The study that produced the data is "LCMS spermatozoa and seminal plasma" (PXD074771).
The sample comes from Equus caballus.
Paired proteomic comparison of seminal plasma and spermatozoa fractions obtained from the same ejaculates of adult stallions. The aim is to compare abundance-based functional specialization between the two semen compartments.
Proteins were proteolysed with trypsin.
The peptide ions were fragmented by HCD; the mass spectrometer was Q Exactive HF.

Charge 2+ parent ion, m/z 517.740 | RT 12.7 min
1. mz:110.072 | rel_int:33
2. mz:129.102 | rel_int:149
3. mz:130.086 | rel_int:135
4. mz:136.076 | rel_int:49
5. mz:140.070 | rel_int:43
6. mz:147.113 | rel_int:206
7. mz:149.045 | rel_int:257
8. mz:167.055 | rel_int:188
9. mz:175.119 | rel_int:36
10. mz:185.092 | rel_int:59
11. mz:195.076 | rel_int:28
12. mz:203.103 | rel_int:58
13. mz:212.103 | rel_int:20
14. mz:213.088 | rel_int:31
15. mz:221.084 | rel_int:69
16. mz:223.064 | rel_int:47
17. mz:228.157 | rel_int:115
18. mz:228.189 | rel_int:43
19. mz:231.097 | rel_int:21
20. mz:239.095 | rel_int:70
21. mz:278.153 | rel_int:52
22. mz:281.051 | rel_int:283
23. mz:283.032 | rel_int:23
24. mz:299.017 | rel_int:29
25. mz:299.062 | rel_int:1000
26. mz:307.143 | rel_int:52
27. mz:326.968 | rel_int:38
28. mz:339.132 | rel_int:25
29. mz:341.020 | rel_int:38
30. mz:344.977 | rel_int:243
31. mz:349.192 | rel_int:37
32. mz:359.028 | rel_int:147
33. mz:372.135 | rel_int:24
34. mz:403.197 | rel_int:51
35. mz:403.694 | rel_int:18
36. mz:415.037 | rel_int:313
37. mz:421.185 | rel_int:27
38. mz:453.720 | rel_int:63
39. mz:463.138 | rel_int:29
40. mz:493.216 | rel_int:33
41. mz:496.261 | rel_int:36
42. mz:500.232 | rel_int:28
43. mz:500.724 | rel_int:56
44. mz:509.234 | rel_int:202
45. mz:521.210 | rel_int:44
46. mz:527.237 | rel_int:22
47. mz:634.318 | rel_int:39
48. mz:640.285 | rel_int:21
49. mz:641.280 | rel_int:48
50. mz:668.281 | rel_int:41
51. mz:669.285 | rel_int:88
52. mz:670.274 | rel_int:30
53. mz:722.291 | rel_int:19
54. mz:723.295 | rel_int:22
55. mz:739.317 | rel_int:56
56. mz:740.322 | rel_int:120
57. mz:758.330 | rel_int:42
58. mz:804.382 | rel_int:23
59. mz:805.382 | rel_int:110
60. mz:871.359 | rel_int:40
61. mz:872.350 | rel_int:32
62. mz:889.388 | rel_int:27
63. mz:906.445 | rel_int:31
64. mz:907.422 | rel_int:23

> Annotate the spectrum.
110.072 imm H, 129.102 y(1)-H2O, 130.086 y(1)-NH3, 147.113 y(1), 203.103 a(2), 213.088 b(2)-H2O, 231.097 b(2), 278.153 y(2), 349.192 y(3), 496.261 y(4), 521.210 b(5)-H2O, 668.281 b(6)-H2O, 739.317 b(7)-H2O, 804.382 y(7)

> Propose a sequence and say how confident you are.
ETGNHFAMK
Estimated confidence: high, 99%

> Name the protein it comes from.
cAMP-dependent protein kinase catalytic subunit alpha (PRKACA, A0A3Q2IEW5), residues 65 to 73.